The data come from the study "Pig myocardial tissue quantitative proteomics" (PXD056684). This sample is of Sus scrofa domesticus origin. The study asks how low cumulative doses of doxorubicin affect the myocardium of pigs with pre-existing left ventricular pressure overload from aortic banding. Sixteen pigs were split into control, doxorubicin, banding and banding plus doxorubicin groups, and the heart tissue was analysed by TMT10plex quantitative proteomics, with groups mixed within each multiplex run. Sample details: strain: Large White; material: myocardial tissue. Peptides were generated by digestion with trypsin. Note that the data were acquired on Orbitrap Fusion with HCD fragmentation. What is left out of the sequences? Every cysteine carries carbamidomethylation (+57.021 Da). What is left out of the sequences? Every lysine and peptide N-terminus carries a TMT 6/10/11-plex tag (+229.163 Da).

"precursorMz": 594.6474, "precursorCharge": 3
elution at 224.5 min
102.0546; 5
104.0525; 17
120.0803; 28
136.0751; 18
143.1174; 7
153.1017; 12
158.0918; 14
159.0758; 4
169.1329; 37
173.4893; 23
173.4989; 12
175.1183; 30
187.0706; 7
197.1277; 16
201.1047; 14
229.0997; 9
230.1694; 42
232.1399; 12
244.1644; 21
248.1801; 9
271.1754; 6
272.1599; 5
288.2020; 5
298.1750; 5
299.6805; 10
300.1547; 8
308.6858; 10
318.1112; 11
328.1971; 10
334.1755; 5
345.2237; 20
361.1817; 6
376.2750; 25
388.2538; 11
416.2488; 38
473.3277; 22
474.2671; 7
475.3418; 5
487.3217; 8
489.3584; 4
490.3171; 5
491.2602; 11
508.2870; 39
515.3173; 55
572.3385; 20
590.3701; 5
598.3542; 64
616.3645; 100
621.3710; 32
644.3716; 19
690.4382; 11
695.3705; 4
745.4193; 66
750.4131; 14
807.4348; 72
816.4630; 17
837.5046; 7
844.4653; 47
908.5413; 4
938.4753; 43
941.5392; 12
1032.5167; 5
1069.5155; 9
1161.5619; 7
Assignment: WVTPMMGELYGLR (confidence 0.99)
Modifications: only the fixed ones
Precursor mass error: -0.2 ppm
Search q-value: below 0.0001
Precursor neutral mass: 1780.920 Da
Residues whose order the peaks leave open: none
Ion assignments:
102.0546; 5 imm(E)
104.0525; 17 imm(M)
120.0803; 28 ?
136.0751; 18 imm(Y)
143.1174; 7 ?
153.1017; 12 ?
158.0918; 14 y1-NH3
159.0758; 4 internal GE-CO
169.1329; 37 ?
173.4893; 23 ?
173.4989; 12 ?
175.1183; 30 y1
187.0706; 7 internal GE
197.1277; 16 ?
201.1047; 14 internal PM-CO
229.0997; 9 internal PM
230.1694; 42 cleaved tag
232.1399; 12 ?
244.1644; 21 ?
248.1801; 9 ?
271.1754; 6 y2-NH3
272.1599; 5 ?
288.2020; 5 y2
298.1750; 5 internal VTP
299.6805; 10 ?
300.1547; 8 internal GEL
308.6858; 10 ?
318.1112; 11 internal MGE
328.1971; 10 y3-NH3
334.1755; 5 internal LYG
345.2237; 20 y3
361.1817; 6 ?
376.2750; 25 ?
388.2538; 11 a1
416.2488; 38 b1
473.3277; 22 ?
474.2671; 7 ?
475.3418; 5 ?
487.3217; 8 a2
489.3584; 4 ?
490.3171; 5 ?
491.2602; 11 y4-NH3
508.2870; 39 y4
515.3173; 55 b2
572.3385; 20 ?
590.3701; 5 ?
598.3542; 64 b3-H2O
616.3645; 100 b3
621.3710; 32 y5
644.3716; 19 ?
690.4382; 11 ?
695.3705; 4 ?
745.4193; 66 ?
750.4131; 14 y6
807.4348; 72 y7
816.4630; 17 a5
837.5046; 7 ?
844.4653; 47 b5
908.5413; 4 ?
938.4753; 43 y8
941.5392; 12 ?
1032.5167; 5 b7
1069.5155; 9 y9
1161.5619; 7 b8